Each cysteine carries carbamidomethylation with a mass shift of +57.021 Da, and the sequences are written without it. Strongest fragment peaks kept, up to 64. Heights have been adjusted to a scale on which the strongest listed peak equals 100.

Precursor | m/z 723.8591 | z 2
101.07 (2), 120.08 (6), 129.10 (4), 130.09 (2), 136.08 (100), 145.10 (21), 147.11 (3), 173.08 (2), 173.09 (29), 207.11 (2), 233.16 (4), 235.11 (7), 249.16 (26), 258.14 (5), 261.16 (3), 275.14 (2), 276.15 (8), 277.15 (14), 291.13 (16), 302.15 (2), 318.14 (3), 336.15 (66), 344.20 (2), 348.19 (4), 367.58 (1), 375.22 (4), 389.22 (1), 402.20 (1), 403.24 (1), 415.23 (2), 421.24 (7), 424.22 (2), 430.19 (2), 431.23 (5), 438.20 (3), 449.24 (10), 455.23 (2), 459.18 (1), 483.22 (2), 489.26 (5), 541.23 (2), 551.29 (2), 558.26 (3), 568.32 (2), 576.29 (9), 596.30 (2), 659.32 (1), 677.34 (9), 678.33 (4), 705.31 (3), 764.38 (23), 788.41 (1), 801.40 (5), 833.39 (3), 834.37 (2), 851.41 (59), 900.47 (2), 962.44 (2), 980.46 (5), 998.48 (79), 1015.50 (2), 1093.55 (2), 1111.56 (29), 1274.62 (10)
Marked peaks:
ion	m/z
y1	147.11
y2	276.15
y3	375.22
y4	489.26
y5	576.29
y6	677.34
y7	764.38
y8	851.41
y9	998.48
y10	1111.56
y11	1274.62
b2	173.09
b3	336.15
b4	449.24
b5	596.30
y1-H2O	129.10
y1-NH3	130.09
y2-H2O	258.14
y9-H2O	980.46
y10-H2O	1093.55
b3-H2O	318.14
b4-H2O	431.23
a2	145.10
a4	421.24
a5	568.32
AY-CO internal	207.11
LF-CO internal	233.16
AY internal	235.11
YL-CO internal	249.16
LF internal	261.16
YL internal	277.15
AYL internal	348.19
TSNV internal	402.20
YLF internal	424.22
immonium F	120.08
immonium Y	136.08
First choice: TAYLFSSTSNVEK
Reliability: 99%
Molecular formula: C64H99N15O23 | Theoretical neutral mass: 1445.7038 Da | Matched intensity: 89% | Backbone bonds with an ion: 11 of 12 | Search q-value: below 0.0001 | Organism: Bacillus atrophaeus

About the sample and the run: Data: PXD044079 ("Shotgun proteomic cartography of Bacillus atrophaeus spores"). Biological source: Bacillus atrophaeus ATCC 9372. Spore proteins briefly migrated on SDS-PAGE, excised as a single band, trypsin digested, and analysed by LC-MS/MS on a Q Exactive HF. Recorded for this sample: strain: ATCC 9372; material: spores; extract: SDS-PAGE single band, trypsin digest. Proteolysis: trypsin. Analysis was carried out on Q Exactive HF.